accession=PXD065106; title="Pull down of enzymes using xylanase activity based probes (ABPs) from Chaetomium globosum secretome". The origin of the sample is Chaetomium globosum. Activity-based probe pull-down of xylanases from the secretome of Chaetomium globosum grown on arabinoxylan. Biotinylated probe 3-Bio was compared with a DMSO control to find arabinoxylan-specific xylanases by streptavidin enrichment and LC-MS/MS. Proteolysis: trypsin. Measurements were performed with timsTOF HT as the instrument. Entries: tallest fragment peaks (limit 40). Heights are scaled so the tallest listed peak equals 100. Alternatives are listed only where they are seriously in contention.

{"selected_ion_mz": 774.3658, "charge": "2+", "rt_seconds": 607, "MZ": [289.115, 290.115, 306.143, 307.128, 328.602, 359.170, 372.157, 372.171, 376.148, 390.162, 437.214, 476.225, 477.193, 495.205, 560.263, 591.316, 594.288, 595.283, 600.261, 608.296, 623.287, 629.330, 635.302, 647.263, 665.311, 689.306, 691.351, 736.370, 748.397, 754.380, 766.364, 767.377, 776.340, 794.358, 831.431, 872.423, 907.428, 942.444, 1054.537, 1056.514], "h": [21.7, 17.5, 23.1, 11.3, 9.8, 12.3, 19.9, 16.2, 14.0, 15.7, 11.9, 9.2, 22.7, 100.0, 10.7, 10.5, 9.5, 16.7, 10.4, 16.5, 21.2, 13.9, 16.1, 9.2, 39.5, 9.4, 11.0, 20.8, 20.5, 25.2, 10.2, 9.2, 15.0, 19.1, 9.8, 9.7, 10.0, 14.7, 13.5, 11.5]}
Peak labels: 307.13 y4; 495.21 y6; 608.30 y7; 665.31 y8; 794.36 y9; 907.43 y10; 306.14 b3; 754.38 b7; 289.12 y4-H2O; 376.15 y5-H2O; 477.19 y6-H2O; 776.34 y9-H2O; 623.29 b6-H2O; 736.37 b7-H2O
Leading candidate: AAYTSFLEGITSGGSS
Confidence: 0.90
Modified residues: none
Elemental formula: C67H102N16O26
Calculated monoisotopic mass: 1546.7151 Da
Matched intensity: 52%
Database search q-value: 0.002
Source protein: Beta-xylanase (CHGG_10969, Q2GM35)
Residues: 327-342
Organism: Chaetomium globosum
Peptide ends: one end was not made by the enzyme
Residues the ladder does not order: A1-Y3, T4-F6, T11-S12, G13-S16